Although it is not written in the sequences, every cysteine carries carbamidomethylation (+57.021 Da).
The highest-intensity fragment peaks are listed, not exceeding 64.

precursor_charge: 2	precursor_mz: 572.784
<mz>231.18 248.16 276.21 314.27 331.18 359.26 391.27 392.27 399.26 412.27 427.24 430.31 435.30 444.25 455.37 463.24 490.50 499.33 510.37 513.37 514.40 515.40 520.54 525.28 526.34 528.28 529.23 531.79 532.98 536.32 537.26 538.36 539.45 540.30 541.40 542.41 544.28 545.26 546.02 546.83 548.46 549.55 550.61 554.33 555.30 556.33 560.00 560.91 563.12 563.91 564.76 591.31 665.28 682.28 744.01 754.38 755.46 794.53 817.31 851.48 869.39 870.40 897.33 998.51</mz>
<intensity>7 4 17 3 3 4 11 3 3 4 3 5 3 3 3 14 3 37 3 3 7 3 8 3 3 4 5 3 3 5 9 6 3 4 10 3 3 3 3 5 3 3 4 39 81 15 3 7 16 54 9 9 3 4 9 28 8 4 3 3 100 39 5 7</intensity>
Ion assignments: y4 at 463.24, y5 at 591.31, y6 at 754.38, y7 at 869.39, y8^2+ at 499.33, b2 at 276.21, b3 at 391.27, b4 at 554.33, b5 at 682.28, b7 at 897.33, b8 at 998.51, y2-NH3 at 231.18, y3-NH3 at 359.26, y7-H2O at 851.48, b4-H2O at 536.32, b4-NH3 at 537.26, b5-NH3 at 665.28, p-H2O^2+ at 563.91, b3 13C at 392.27, y6 13C at 755.46, y7 13C at 870.40
Rank 1: FKDYQSQTK
How sure: high
Close rivals: nothing close
Share of listed intensity explained: 59%
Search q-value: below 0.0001
Taxon: Magallana gigas
Observed mass: 1143.553 Da
Order not fixed by the main ion series: S6-Q7

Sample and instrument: Taxon: Magallana gigas. Recorded for this sample: material: gill mitochondria; extract: phosphoprotein-enriched mitochondrial proteins. Protease for the digest: trypsin. MS2 resolution: low (0.5 m/z tolerance).